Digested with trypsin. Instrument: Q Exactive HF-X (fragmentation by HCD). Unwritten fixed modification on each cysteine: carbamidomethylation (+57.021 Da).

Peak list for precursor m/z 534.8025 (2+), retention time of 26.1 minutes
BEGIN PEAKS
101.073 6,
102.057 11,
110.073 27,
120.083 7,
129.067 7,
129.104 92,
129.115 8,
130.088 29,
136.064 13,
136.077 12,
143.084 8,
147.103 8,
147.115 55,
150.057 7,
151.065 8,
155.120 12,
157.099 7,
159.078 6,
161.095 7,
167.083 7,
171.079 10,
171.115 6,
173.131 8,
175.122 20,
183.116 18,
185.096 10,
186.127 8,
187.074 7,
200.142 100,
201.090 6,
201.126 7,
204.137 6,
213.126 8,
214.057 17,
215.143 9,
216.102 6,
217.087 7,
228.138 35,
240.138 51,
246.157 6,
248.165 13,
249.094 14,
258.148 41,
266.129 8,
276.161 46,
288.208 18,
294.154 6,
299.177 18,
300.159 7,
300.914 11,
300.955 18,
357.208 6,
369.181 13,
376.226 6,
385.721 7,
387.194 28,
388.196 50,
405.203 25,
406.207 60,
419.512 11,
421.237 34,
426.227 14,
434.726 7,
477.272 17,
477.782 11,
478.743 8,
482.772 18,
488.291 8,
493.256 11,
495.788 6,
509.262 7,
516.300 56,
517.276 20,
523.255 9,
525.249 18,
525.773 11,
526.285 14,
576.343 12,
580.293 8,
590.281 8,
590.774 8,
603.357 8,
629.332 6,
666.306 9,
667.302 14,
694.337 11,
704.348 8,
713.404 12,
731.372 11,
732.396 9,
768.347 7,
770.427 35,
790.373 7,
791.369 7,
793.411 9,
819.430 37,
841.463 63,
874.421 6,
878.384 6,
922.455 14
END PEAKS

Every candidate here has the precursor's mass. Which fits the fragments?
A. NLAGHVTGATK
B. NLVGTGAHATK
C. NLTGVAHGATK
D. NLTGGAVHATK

A, sequence NLAGHVTGATK.

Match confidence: 0.99
Assigned peaks: [(110.073, "immonium H"), (129.104, "y1-H2O"), (130.088, "y1-NH3"), (147.115, "y1"), (200.142, "a2"), (228.138, "b2"), (240.138, "internal-VTG-H2O"), (248.165, "y2"), (258.148, "internal-VTG"), (266.129, "internal-AGH"), (299.177, "b3"), (357.208, "y7++"), (376.226, "y4"), (385.721, "y8++"), (421.237, "y9++"), (477.272, "y5"), (477.782, "y10++"), (493.256, "b5"), (526.285, "p-NH3++"), (576.343, "y6"), (713.404, "y7"), (732.396, "b8-H2O"), (770.427, "y8"), (841.463, "y9")]